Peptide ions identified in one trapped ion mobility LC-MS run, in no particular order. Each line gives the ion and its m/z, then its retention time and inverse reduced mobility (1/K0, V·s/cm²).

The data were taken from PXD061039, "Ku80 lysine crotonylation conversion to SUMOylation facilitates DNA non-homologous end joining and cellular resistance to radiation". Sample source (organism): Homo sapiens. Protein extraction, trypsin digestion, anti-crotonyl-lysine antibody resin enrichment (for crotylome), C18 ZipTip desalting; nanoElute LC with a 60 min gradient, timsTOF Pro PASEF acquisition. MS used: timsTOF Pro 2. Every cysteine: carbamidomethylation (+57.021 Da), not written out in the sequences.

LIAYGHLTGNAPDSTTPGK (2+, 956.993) RT 23.6 min; 1/K0 = 1.205
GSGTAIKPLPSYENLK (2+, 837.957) RT 26.9 min; 1/K0 = 1.112
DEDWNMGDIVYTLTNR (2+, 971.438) RT 81.0 min; 1/K0 = 1.159
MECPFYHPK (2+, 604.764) RT 13.4 min; 1/K0 = 0.944
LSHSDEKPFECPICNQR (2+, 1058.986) RT 13.3 min; 1/K0 = 1.175
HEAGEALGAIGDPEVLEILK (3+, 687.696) RT 70.1 min; 1/K0 = 0.897
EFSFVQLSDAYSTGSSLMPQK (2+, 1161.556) RT 73.9 min; 1/K0 = 1.290
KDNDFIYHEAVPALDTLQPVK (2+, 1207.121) RT 54.3 min; 1/K0 = 1.304
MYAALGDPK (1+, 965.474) RT 15.4 min; 1/K0 = 1.104
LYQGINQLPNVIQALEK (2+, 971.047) RT 77.0 min; 1/K0 = 1.195
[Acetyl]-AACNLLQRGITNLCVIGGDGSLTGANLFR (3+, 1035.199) RT 76.4 min; 1/K0 = 1.094
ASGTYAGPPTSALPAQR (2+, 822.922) RT 23.1 min; 1/K0 = 1.070
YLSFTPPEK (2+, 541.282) RT 29.2 min; 1/K0 = 0.878
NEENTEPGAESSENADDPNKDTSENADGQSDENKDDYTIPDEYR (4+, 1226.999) RT 25.9 min; 1/K0 = 1.000
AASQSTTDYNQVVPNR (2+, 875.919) RT 15.4 min; 1/K0 = 1.106
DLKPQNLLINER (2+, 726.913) RT 35.9 min; 1/K0 = 1.026
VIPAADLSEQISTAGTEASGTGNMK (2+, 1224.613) RT 47.1 min; 1/K0 = 1.295
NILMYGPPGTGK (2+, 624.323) RT 34.0 min; 1/K0 = 0.943
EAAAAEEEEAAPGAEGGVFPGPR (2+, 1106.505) RT 34.9 min; 1/K0 = 1.204
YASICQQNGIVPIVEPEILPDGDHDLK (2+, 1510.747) RT 70.2 min; 1/K0 = 1.361
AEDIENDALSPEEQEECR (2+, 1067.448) RT 26.7 min; 1/K0 = 1.176
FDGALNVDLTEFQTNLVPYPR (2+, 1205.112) RT 81.4 min; 1/K0 = 1.301
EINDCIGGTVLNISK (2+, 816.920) RT 46.8 min; 1/K0 = 1.063
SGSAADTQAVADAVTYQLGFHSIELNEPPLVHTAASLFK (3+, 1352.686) RT 82.2 min; 1/K0 = 1.333
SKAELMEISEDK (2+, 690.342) RT 15.0 min; 1/K0 = 0.989
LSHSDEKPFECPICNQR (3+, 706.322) RT 13.2 min; 1/K0 = 0.863
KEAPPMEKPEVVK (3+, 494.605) RT 7.2 min; 1/K0 = 0.895
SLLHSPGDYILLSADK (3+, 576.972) RT 51.6 min; 1/K0 = 0.839
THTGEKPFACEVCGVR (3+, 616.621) RT 10.9 min; 1/K0 = 0.835
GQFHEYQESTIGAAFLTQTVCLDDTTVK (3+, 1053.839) RT 68.3 min; 1/K0 = 1.270
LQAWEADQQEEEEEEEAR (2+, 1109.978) RT 26.8 min; 1/K0 = 1.191
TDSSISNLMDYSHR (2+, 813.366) RT 31.7 min; 1/K0 = 1.078
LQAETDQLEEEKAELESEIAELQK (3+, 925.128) RT 70.7 min; 1/K0 = 1.025
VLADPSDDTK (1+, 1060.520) RT 7.6 min; 1/K0 = 1.112
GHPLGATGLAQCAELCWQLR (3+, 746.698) RT 52.9 min; 1/K0 = 0.906
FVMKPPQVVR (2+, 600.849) RT 25.5 min; 1/K0 = 0.978
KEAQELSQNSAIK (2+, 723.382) RT 6.3 min; 1/K0 = 1.002
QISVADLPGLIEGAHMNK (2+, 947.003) RT 62.8 min; 1/K0 = 1.205
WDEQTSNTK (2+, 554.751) RT 1.0 min; 1/K0 = 0.854
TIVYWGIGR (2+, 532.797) RT 43.3 min; 1/K0 = 0.873
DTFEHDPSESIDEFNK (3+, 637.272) RT 32.8 min; 1/K0 = 0.829
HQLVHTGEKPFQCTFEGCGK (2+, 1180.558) RT 15.6 min; 1/K0 = 1.239
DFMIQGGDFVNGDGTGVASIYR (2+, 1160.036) RT 70.0 min; 1/K0 = 1.257
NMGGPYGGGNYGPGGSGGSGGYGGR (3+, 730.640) RT 19.8 min; 1/K0 = 0.910
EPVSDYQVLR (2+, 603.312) RT 24.9 min; 1/K0 = 0.936
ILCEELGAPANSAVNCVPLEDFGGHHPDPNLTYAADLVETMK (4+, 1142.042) RT 77.6 min; 1/K0 = 1.102